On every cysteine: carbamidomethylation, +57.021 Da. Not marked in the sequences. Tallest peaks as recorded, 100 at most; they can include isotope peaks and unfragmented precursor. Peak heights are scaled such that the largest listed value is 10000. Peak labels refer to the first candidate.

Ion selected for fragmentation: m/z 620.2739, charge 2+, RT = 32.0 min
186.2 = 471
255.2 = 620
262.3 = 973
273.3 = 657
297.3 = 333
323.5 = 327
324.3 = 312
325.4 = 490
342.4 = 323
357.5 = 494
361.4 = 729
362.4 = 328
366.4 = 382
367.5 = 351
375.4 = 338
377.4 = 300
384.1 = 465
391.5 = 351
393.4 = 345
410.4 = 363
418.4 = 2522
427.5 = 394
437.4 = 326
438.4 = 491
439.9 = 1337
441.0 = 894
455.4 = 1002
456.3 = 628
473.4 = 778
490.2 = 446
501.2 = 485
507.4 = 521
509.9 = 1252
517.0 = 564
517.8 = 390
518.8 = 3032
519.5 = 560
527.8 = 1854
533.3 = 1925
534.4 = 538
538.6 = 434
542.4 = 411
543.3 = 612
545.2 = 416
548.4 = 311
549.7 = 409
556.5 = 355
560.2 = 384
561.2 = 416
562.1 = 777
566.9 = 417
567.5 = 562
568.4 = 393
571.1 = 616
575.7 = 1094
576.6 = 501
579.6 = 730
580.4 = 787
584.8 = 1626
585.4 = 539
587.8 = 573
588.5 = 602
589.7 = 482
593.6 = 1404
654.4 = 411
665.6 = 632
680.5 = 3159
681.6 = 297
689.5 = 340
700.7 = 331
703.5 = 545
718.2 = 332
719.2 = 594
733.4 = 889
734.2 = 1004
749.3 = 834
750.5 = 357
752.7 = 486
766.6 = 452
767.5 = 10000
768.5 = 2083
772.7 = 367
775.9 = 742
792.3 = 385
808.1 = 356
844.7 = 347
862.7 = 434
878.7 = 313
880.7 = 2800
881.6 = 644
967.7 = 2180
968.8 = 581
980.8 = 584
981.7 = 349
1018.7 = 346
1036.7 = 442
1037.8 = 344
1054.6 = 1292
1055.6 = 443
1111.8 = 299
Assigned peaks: 186.2 b2 | 255.2 b3-H2O | 273.3 b3 | 342.4 b4-H2O | 361.4 y2 | 418.4 y3 | 455.4 b5-H2O | 473.4 b5 | 518.8 y9-H2O^2 | 527.8 y9^2 | 533.3 y4 | 534.4 y4 M+1 | 542.4 b6-H2O | 680.5 y5 | 681.6 y5 M+1 | 689.5 b7-H2O | 767.5 y6 | 768.5 y6 M+1 | 880.7 y7 | 881.6 y7 M+1 | 967.7 y8 | 968.8 y8 M+1 | 1036.7 y9-H2O | 1037.8 y9-H2O M+1 | 1054.6 y9 | 1055.6 y9 M+1
Suggested sequence: ANSSLSM[Oxidation]DGWR, 99%
Calculated monoisotopic mass: 1238.5350 Da
Matched intensity: 49%
Bond coverage: 8 of 10
Protein: Protein Gawky (gw, Q8SY33)
Protein positions: 587-597
Protein's organism: Drosophila melanogaster

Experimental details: Material from Drosophila melanogaster was analysed. Sample conditions: strain: S2; material: cells, immunoprecipitated gel band. Digestion enzyme: trypsin. Spectra from LTQ Orbitrap Elite, fragmentation method CID. Fragments were measured at unit resolution, so match them within 0.5 m/z.